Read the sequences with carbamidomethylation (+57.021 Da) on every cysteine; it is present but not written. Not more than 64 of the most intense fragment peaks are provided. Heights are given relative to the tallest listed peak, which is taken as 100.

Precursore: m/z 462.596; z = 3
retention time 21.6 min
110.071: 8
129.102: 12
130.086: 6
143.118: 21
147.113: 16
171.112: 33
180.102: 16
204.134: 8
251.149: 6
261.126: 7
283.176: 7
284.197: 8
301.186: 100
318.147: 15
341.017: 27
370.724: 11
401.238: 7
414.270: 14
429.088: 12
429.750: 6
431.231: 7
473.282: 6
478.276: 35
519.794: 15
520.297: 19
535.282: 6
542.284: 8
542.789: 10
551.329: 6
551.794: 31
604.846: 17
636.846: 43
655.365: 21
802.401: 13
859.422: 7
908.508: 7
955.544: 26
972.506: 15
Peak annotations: y1 +K at 147.113, y2 +G at 204.134, y3 +P at 301.186, y4 +L at 414.270, y5 +H at 551.329, y7 2+ +HI at 401.238, y8 2+ +G at 429.750, y9 +P at 955.544, y9 2+ at 478.276, y10 2+ +M[+15.9949] at 551.794, y12 2+ +GI at 636.846, b2 +IG at 171.112, b3 +I at 284.197, b4 +M[+15.9949] at 431.231, b9 at 972.506, y1-H2O at 129.102, y1-NH3 at 130.086, y3-H2O at 283.176, y10-CH4SO 2+ at 519.794, y12-CH4SO 2+ at 604.846, b9-CH4SO at 908.508, a2 at 143.118, int HI at 251.149, int IM[+15.9949] at 261.126, int GIM[+15.9949] at 318.147, int PGHIH at 542.284, int PGHIHL at 655.365, Imm-H at 110.071, y10-CH4SO 2+ M+1 at 520.297
Call: IGIM[+15.9949]PGHIHLPGK (99%)
Modifications: oxidation on M4
Molecular formula: C63H104N18O15S
Theoretical neutral mass: 1384.7649 Da
Bond coverage: 11 of 12
Order not fixed by the main ion series: H7-I8

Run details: Sample details: material: biological traces on historical clothing; extract: SDS-PAGE single band, trypsin digest. Digestion: trypsin. The spectra were recorded on Orbitrap Astral.